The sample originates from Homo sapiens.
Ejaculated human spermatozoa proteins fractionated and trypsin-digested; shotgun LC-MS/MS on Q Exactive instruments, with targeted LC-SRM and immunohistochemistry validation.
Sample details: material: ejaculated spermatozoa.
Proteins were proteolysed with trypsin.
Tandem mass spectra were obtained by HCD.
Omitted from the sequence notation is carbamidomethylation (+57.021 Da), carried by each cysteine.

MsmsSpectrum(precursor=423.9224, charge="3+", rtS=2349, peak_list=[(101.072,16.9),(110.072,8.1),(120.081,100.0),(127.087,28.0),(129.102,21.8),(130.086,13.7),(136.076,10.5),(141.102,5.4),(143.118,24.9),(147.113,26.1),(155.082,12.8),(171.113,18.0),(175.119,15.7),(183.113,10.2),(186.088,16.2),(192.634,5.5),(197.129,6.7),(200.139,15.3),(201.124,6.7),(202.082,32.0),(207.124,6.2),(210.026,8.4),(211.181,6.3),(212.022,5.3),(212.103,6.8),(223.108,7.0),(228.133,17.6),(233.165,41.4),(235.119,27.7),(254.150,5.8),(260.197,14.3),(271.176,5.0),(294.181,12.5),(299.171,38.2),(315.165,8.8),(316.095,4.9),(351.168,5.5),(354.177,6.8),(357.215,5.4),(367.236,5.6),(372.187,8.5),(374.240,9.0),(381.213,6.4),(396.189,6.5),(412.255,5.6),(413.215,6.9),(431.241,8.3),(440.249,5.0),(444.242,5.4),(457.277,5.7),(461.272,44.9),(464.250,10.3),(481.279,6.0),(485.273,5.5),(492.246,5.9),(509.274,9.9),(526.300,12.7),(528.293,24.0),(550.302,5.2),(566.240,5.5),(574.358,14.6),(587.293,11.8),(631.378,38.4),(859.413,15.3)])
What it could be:
  LGQLNIGISNIK - 99%
Modified residues: none
Molecular formula: C56H100N16O17
Monoisotopic mass: 1268.7452 Da
Error: +0.1 ppm
Backbone bonds with an ion: 10 of 11
Protein's organism: Homo sapiens
Neutral mass: 1268.745 Da
Order not fixed by the main ion series: L1-G2
Annotation: 147.11 is y1, 260.20 is y2, 374.24 is y3, 461.27 is y4, 574.36 is y5, 631.38 is y6, 171.11 is b2, 299.17 is b3, 412.26 is b4, 526.30 is b5, 129.10 is y1-H2O, 130.09 is y1-NH3, 357.22 is y3-NH3, 444.24 is y4-NH3, 509.27 is b5-NH3, 143.12 is a2, 271.18 is a3, 315.17 is internal-ISN, 372.19 is internal-GISN, 413.22 is internal-GQLN, 101.07 is imm. Q